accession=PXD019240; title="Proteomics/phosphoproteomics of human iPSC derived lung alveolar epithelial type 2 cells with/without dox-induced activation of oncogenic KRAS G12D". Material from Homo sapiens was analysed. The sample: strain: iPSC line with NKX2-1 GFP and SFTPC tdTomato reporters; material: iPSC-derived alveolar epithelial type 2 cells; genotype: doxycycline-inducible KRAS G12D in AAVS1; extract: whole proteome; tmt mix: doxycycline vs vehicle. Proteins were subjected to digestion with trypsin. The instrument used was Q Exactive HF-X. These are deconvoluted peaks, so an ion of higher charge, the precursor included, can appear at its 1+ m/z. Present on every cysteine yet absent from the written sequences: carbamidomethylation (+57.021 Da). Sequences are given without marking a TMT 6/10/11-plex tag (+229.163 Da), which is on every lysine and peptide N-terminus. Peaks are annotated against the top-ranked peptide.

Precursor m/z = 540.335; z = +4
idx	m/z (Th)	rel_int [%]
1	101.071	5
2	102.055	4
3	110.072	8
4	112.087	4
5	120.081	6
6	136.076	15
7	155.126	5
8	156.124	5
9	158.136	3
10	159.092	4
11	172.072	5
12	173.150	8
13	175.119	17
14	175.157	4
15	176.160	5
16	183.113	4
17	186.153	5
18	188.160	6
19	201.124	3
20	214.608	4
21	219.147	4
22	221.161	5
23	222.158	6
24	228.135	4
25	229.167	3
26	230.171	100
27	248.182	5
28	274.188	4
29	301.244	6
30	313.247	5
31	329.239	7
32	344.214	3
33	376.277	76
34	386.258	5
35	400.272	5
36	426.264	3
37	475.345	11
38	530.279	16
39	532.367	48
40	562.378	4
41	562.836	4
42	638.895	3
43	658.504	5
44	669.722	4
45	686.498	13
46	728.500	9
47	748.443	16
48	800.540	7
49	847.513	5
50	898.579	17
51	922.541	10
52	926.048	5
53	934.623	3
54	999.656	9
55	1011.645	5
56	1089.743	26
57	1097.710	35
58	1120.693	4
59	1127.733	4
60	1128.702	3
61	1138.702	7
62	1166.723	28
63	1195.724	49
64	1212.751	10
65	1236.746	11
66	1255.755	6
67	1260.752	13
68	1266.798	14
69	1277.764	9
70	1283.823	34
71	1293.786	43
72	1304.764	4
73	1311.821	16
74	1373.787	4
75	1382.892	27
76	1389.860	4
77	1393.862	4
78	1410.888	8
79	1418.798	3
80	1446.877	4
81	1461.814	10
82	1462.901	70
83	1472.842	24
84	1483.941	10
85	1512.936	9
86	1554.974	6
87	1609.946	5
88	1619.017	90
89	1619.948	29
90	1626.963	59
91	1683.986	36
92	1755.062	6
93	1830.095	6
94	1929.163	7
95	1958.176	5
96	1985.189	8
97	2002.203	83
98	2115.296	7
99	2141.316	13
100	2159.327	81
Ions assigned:
  376.277 y1 +K
  475.345 y2 +V
  532.367 y3 +G
  748.443 y5 +TD
  847.513 y6 +V
  1260.752 y10
  1472.842 y12 +PD
  1830.095 y13 +K
  329.239 b1 +V
  686.498 b2 +K
  898.579 b4 +PD
  1212.751 b7 +RTG
  1311.821 b8 +V
  1410.888 b9 +V
  1626.963 b11 +TD
  1683.986 b12 +G
  1138.702 b6-17
  1195.724 b7-17
  1393.862 b9-17
  1609.946 b11-17
  301.244 a1
  658.504 a2
  1283.823 a8
  1382.892 a9
  112.087 Imm-R-17
  230.171 tag ion
Best hit: VKPDRTGVVTDGVK 99%
Share of listed intensity explained: 41%; Cleavages seen: 9 of 13; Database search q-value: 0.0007; Protein's organism: Homo sapiens; Precursor neutral mass: 2157.311 Da; Residues the ladder does not order: P3-D4, R5-G7, T10-D11